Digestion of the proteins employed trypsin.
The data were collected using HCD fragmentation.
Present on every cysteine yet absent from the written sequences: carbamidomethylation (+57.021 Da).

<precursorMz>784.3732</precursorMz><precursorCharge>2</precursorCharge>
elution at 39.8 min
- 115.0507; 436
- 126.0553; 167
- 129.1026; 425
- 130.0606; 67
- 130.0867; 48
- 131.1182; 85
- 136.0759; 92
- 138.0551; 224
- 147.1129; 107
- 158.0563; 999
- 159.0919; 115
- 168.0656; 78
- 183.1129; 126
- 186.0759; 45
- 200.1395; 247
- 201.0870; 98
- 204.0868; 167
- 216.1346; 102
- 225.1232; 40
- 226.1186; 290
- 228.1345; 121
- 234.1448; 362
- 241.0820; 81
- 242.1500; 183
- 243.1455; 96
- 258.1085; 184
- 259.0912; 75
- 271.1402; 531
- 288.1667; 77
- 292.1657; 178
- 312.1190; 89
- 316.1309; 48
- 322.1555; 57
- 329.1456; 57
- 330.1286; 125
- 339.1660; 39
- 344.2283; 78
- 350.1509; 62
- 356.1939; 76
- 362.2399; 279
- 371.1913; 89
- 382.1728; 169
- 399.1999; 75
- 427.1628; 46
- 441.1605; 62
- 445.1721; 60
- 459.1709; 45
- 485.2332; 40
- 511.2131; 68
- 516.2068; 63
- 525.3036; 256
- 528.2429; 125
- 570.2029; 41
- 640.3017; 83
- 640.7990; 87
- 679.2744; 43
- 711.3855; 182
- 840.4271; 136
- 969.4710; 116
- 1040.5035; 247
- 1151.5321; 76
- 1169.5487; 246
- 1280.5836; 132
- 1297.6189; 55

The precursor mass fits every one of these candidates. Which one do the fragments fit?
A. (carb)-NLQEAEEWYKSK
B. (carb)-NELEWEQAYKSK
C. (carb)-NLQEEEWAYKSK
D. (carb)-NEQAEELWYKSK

A; (carb)-NLQEAEEWYKSK. The b and y ions that match come to 15 for A, 5 for B, 11 for C and 6 for D.

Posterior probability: 0.99
Marked peaks:
- 129.1026: y1-H2O
- 130.0606: a1
- 130.0867: y1-NH3
- 136.0759: imm(Y)
- 147.1129: y1
- 158.0563: b1
- 159.0919: imm(W)
- 201.0870: EA internal
- 216.1346: y2-H2O
- 234.1448: y2
- 241.0820: EE-H2O internal
- 242.1500: LQ internal
- 243.1455: a2
- 258.1085: QE internal
- 259.0912: EE internal
- 271.1402: b2
- 292.1657: YK internal
- 312.1190: EAE-H2O internal
- 316.1309: EW internal
- 322.1555: WY-CO internal
- 329.1456: QEA internal
- 330.1286: EAE internal
- 344.2283: y3-H2O
- 350.1509: WY internal
- 362.2399: y3
- 371.1913: LQE internal
- 382.1728: b3-NH3
- 399.1999: b3
- 427.1628: EEW-H2O internal
- 445.1721: EEW internal
- 459.1709: EAEE internal
- 485.2332: y7++
- 511.2131: b4-NH3
- 516.2068: AEEW internal
- 525.3036: y4
- 528.2429: b4
- 640.3017: y10-H2O++
- 640.7990: y10-NH3++
- 711.3855: y5
- 840.4271: y6
- 969.4710: y7
- 1040.5035: y8
- 1151.5321: y9-H2O
- 1169.5487: y9
- 1280.5836: y10-NH3
- 1297.6189: y10